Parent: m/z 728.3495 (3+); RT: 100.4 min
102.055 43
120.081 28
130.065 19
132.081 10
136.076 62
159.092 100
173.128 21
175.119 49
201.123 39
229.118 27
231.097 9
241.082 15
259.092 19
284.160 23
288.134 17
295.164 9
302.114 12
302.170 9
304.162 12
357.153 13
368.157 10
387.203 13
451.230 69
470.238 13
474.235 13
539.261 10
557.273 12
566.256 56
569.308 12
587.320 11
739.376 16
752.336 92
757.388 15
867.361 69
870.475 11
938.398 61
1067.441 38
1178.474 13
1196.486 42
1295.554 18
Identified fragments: 159.092 (imm W) | 752.336 (y5) | 867.361 (y6) | 451.230 (y3) | 938.398 (y7) | 566.256 (y4) | 175.119 (y1) | 102.055 (imm E) | 1196.486 (y9) | 201.123 (b2) | 1067.441 (y8) | 120.081 (imm F) | 229.118 (VE internal) | 284.160 (b3-H2O) | 173.128 (a2) | 259.092 (EE internal) | 1295.554 (y10) | 288.134 (TW internal) | 757.388 (b7-H2O) | 241.082 (EE-H2O internal) | 474.235 (STWV internal) | 470.238 (b4-H2O) | 1178.474 (y9-H2O) | 387.203 (TWV internal) | 569.308 (b5-H2O) | 302.114 (DW internal) | 304.162 (y2) | 870.475 (b8-H2O) | 587.320 (b5) | 368.157 (y5-NH3²⁺) | 231.097 (EE-CO internal) | 302.170 (b3)
First choice: ISTWVTSIVEEADWDFER (confidence 99%)
PTMs: none; Elemental formula: C99H143N23O33; Precursor mass error: +2.2 ppm; Bonds covered: 13 of 17; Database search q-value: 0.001; Protein: Nuclear RNA export factor 2 (nxf2, Q9VV73); Position in protein: 804-821; Taxon: Drosophila melanogaster; Precursor neutral mass: 2182.027 Da; Cleavage: one end was not made by the enzyme

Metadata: Derived from Drosophila melanogaster. The digestion used trypsin. Peptides were fragmented with HCD and the spectra were recorded on Q Exactive.